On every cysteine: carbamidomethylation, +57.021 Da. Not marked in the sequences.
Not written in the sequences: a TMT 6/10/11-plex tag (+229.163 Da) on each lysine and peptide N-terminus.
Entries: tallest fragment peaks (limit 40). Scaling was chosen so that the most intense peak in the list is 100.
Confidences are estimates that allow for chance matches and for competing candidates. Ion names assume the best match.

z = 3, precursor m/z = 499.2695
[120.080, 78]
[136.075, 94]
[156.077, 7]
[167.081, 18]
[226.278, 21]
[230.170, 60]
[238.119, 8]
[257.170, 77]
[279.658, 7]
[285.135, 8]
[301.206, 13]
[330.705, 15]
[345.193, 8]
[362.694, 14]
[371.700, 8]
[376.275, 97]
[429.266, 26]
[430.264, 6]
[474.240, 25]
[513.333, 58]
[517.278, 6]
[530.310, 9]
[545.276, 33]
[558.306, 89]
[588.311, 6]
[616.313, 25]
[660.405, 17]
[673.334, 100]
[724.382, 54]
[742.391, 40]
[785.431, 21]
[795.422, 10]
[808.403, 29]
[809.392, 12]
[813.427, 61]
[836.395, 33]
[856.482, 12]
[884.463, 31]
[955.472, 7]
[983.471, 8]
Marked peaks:
ion	m/z
F immonium	120.080
Y immonium	136.075
whole tag	230.170
y2++	257.170
int FH	285.135
y3++	330.705
b1	345.193
y1	376.275
b2	474.240
y2	513.333
a3	517.278
b3	545.276
b4	616.313
y3	660.405
b5	673.334
a6	808.403
b6	836.395
a7	955.472
b7	983.471
Plausible peptides:
- DEAAGYFHK, probability 99%
Mods: only the fixed ones
Mass error: -0.4 ppm
Backbone bonds with an ion: 8 of 8
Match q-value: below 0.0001
Protein's organism: Homo sapiens
Observed mass: 1494.787 Da

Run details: Sample organism: Homo sapiens. Conditions of this sample: strain: SaOS-2; material: osteosarcoma cells; tmt mix: MST4 overexpression and empty vector control, three replicates each. Proteolytic enzyme: trypsin. Acquired on Orbitrap Fusion with HCD.